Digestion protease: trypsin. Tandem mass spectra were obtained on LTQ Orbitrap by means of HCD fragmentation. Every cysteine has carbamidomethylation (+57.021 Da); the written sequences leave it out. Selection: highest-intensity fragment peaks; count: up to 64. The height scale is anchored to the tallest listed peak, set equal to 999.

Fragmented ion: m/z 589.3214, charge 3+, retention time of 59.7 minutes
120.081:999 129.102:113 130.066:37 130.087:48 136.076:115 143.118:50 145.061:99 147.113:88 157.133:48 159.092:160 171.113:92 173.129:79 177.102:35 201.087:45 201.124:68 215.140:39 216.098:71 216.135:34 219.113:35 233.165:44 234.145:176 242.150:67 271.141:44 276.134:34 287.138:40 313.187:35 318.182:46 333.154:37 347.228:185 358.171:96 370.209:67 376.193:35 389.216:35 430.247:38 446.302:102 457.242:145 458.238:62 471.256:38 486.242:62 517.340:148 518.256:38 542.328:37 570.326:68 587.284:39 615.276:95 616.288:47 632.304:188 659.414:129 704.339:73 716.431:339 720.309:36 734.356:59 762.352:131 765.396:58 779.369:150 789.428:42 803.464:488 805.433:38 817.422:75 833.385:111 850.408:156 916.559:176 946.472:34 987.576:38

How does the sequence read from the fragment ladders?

The precursor ion at m/z 589.3214 carries charge 3+, so its neutral mass is 1764.942 Da.

y ladder from the C-terminus, baseline water + proton = 19.018:
y1 147.113: +128.095 = K
y2 234.145: +87.032 = S
y3 347.228: +113.083 = L/I
y4 446.302: +99.074 = V
y5 517.340: +71.038 = A
y7 659.414: +142.074 = maybe A + A
y8 716.431: +57.017 = G
y9 803.464: +87.033 = S
y10 916.559: +113.095 = L/I
Subtract the last y ion from the whole peptide (MH+): 849.39 = residues not identified by this step

b ladder from the N-terminus, baseline proton = 1.007:
b2 171.113: +170.106 = a gap (could be A + V, or G + L/I, in either order)
b3 318.182: +147.069 = F
b4 389.216: +71.034 = A
b5 518.256: +129.040 = E
b6 632.304: +114.048 = N
b7 779.369: +147.065 = F
b8 850.408: +71.039 = A

That gives [170.106]FAENFALSG[142.074]AVLSK; these steps do not settle the rest. Read L as L or I.

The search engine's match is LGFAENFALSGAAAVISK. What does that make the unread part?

LG weighs 170.106, for the gap of 170.106.
AA weighs 142.074, for the gap of 142.074.
The whole peptide comes to 1764.941 Da, against 1764.942 measured.

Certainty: high, 99%
Assigned peaks:
147.113,y1
234.145,y2
347.228,y3
446.302,y4
517.340,y5
659.414,y7
716.431,y8
803.464,y9
916.559,y10
987.576,y11
171.113,b2
318.182,b3
389.216,b4
518.256,b5
632.304,b6
779.369,b7
850.408,b8
129.102,y1-18
130.087,y1-17
216.135,y2-18
215.140,y4-17(2+)
789.428,y16-18(2+)
615.276,b6-17
762.352,b7-17
833.385,b8-17
946.472,b9-17
143.118,a2
145.061,internal SG
173.129,internal LS-28
201.087,internal AE
201.124,internal LS
216.098,internal SGA
219.113,internal FA
242.150,internal AAV
271.141,internal GAAA
276.134,internal GFA
287.138,internal SGAA
313.187,internal AAAV
333.154,internal NFA
120.081,immonium F